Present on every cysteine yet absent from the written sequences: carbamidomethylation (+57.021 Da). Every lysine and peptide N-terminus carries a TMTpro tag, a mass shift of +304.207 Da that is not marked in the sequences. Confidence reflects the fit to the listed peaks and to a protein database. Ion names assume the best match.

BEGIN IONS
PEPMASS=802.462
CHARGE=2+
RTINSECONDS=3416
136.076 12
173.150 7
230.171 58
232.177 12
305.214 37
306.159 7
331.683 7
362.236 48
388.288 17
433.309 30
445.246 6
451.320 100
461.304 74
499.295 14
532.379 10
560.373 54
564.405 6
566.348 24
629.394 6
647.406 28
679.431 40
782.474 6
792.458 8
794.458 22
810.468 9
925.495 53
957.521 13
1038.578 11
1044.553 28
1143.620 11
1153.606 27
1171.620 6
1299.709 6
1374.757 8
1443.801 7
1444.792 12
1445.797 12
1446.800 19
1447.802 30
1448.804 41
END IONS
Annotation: y1 +K (451.320); y2 +D (566.348); y3 +L (679.431); y4 +D (794.458); y5 +Y (957.521); y6 +S (1044.553); y7 +V (1143.620); b1 +G (362.236); b2 +V (461.304); b3 +V (560.373); b4 +S (647.406); b5 +Y (810.468); b6 +D (925.495); b7 +L (1038.578); b8 +D (1153.606); b4-H2O (629.394); b5-H2O (792.458); a2 (433.309); a3 (532.379); a5 (782.474); immonium Y (136.076); whole tag (305.214)
Proposed peptide: GVVSYDLDK
Estimated confidence: very high
PTMs: only the fixed ones; Elemental formula: C60[13C]14H120N12[15N]4O22; Bond coverage: 8 of 8; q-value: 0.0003; Observed mass: 1602.909 Da

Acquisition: Sample origin: Arabidopsis thaliana. Conditions of this sample: material: seedlings; medium: MS solid medium. Protein digestion was performed with trypsin. Run on Q Exactive HF, fragmented with HCD.